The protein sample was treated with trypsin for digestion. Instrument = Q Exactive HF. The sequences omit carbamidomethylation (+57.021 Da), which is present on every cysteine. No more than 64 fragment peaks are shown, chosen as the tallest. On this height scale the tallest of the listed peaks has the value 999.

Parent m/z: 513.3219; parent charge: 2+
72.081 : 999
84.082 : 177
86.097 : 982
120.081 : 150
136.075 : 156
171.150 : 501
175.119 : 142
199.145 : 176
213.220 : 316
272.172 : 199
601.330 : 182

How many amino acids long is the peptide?
It contains 9 residues.

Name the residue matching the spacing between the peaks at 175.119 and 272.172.
Peak-to-peak difference 97.053; matches proline (P), residue mass 97.053.

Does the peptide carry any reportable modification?
None to report.

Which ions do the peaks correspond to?
175.119 -> y(1), 272.172 -> y(2), 601.330 -> y(5), 199.145 -> b(2), 171.150 -> a(2), 72.081 -> immonium V, 86.097 -> immonium L/I

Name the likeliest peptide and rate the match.
VVLLTVEPR, high, 99%

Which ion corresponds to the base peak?
The peak at m/z 72.081 is the ion immonium V, which here means the immonium ion of valine.

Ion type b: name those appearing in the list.
b2.